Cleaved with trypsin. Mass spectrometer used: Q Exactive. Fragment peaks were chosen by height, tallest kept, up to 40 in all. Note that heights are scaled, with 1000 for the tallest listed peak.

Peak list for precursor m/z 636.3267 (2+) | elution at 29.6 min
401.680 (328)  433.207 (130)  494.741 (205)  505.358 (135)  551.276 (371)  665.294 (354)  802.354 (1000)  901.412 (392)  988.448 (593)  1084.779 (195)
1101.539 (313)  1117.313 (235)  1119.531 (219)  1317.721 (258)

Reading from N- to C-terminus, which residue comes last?
R (arginine).

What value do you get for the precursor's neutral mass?
1270.639 Da, the result of (m/z minus 1.00728) times 2.

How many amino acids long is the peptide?
The peptide is 11 residues long.

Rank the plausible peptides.
GLLSVHTMEER
Chance of being right: 0.99

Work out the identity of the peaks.
401.680 is y6^2, 433.207 is y3, 551.276 is y9^2, 665.294 is y5, 802.354 is y6, 901.412 is y7, 988.448 is y8, 1101.539 is y9

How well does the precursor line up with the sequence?
The mass error is +3.8 ppm, as the calculated m/z is 636.3243.

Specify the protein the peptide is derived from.
CobW C-terminal domain-containing protein (At1g80480, A0A654ESB2), residues 385 to 395 (shared; other genes: 2).

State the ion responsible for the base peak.
Ion: y6. m/z: 802.354. Corresponds to the last 6 residues (HTMEER), charge 1+.